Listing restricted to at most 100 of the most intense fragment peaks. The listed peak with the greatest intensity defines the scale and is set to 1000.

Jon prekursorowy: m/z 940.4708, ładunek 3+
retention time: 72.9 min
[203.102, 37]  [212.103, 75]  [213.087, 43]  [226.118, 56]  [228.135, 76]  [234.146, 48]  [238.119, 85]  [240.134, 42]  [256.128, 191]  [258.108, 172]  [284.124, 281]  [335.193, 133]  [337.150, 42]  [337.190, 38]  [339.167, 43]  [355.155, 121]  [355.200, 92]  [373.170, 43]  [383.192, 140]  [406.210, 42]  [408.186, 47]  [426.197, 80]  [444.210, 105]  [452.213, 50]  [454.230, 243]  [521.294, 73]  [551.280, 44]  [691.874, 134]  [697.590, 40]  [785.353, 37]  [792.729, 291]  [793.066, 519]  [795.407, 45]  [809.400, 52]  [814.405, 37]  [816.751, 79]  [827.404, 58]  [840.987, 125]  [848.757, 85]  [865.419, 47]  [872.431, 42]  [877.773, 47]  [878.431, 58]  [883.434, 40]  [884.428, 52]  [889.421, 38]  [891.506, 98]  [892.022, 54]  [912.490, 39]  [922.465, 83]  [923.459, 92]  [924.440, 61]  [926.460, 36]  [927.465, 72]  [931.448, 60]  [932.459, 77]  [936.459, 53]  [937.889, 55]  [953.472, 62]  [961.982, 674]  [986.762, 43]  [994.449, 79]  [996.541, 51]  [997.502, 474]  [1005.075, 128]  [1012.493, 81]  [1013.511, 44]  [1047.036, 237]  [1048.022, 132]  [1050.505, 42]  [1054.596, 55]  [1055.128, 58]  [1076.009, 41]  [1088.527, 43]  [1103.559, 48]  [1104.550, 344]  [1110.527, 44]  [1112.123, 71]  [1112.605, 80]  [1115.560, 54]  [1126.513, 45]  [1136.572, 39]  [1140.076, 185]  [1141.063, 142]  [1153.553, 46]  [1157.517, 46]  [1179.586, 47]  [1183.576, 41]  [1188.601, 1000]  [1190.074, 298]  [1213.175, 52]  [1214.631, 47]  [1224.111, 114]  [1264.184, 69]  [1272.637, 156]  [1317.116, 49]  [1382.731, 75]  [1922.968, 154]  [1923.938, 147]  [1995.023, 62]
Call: STSPAPADVAPAQEDLRTFSWASVTSK, confident
Calculated mass: 2818.3774 Da
Share of listed intensity explained: 53%
Species: Mus musculus
Neutral mass: 2818.391 Da
Stretches of unproven order: S1-T2, P11-D15, L16-A22, S23-V24, S26-K27
Matched peaks:
mz,ion
234.146,y2
335.193,y3
521.294,y5
1382.731,y12
691.874,y12(2+)
1922.968,y17
961.982,y17(2+)
997.502,y18(2+)
1047.036,y19(2+)
1104.550,y20(2+)
1140.076,y21(2+)
1188.601,y22(2+)
1224.111,y23(2+)
1272.637,y24(2+)
848.757,y24(3+)
877.773,y25(3+)
373.170,b4
444.210,b5
953.472,y17-17(2+)
1179.586,y22-18(2+)
258.108,b3-18
355.155,b4-18
426.197,b5-18
238.119,internal SPA-18
240.134,internal APA
256.128,internal SPA
284.124,internal PAD
337.190,internal PAPA
383.192,internal PADV
452.213,internal PAPAD
454.230,internal PADVA
551.280,internal PAPADV

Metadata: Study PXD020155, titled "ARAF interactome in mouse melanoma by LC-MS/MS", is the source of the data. Sample from Mus musculus. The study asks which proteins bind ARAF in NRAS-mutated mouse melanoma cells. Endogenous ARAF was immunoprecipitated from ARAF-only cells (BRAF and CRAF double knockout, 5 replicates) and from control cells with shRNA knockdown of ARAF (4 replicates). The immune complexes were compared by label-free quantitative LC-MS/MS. Digestion: trypsin. The mass spectrometer used was Q Exactive HF-X, with HCD as the fragmentation method.